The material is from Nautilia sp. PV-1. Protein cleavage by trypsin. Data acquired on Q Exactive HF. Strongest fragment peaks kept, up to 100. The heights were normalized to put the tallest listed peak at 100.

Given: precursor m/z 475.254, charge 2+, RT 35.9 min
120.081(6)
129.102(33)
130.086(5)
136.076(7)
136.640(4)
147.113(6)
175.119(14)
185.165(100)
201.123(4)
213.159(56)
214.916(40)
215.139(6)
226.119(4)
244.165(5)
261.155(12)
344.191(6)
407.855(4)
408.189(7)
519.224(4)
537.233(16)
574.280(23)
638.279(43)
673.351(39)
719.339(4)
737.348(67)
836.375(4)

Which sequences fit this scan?
VLVTEM[Oxidation]NK
Chance of being right: 99%
Next best: none close

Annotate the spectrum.
ion	m/z
a2	185.165
y6	737.348
b2	213.159
y5	638.279
y6-CH4SO	673.351
y1-H2O	129.102
y5-CH4SO	574.280
y4	537.233
y2	261.155
y3	408.189
y1	147.113
y3-CH4SO	344.191
y1-NH3	130.086
y4-H2O	519.224
y6-H2O	719.339
int(VT)	201.123

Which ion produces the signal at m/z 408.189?
Ion: y3. m/z: 408.189. Corresponds to the last 3 residues (MNK), charge 1+.

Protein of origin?
OorA subunit of 2-oxoglutarate:acceptor oxidoreductase (NAMH_1228, B9L5I3, Nautilia profundicola), residues 330 to 337.